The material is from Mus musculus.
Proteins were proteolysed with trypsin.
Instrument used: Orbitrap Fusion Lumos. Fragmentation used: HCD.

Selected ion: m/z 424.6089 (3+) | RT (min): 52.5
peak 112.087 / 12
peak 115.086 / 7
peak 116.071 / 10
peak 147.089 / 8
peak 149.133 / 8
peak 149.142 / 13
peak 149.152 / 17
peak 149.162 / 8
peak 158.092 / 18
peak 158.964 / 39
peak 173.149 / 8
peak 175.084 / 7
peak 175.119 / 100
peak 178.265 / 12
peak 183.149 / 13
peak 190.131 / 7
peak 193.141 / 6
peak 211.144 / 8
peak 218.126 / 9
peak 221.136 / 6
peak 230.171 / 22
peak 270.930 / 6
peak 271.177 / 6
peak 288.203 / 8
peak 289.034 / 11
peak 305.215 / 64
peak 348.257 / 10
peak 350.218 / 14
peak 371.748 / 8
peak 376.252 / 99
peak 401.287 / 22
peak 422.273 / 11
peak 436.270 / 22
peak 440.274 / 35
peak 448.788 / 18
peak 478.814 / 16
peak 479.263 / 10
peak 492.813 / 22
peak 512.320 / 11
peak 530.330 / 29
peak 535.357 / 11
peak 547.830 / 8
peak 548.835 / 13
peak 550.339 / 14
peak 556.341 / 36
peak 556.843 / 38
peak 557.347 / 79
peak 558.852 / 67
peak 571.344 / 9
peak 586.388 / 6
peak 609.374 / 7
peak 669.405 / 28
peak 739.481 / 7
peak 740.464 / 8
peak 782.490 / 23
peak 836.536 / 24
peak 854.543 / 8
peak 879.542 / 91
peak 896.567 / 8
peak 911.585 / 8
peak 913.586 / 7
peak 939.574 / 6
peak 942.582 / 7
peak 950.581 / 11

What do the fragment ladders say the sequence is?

The neutral mass is 1270.805 Da for the 3+ precursor at m/z 424.6089.

The y series goes from the C-terminus, and its starting value is water plus a proton (19.018):
y1 175.119: +156.101 = R
y2 288.203: +113.084 = L/I
y3 401.287: +113.084 = L/I
y4 530.330: +129.043 = E
y ion 896.567: +366.237 = an unassigned stretch
Final y -> MH+: 375.25 = A with the terminal +304.21

We read the b series from the N-terminus, starting from a proton (1.007):
b1 376.252: +375.245 = A with the terminal +304.21
b3 586.388: +210.136 = a mass that would fit L/I + P

Across the two ladders, b 586.388 to the complement of y 530.330: 156.10 = R

What the steps support is [TMTpro]-A<210.136>RELLR; they leave the rest open. L stands for leucine or isoleucine, which have the same mass.

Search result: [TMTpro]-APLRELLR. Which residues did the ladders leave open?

210.136 = PL (calculated 210.137)
The whole peptide comes to 1270.805 Da, against 1270.805 measured.

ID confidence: confident
Fragment matches:
* 175.119 = y1 +R
* 288.203 = y2 +L
* 401.287 = y3 +L
* 530.330 = y4 +E
* 896.567 = y7 +PLR
* 448.788 = y7++
* 376.252 = b1 +[TMTpro]-A
* 586.388 = b3 +PL
* 371.748 = b4++ +R
* 436.270 = b5++ +E
* 492.813 = b6++ +L
* 158.092 = y1-NH3
* 271.177 = y2-NH3
* 512.320 = y4-H2O
* 669.405 = y5-NH3
* 782.490 = y6-NH3
* 879.542 = y7-NH3
* 440.274 = y7-NH3++
* 348.257 = a1
* 183.149 = internal-PL-CO
* 211.144 = internal-PL
* 609.374 = internal-PLREL
* 112.087 = Imm-R-NH3
* 305.215 = intact tag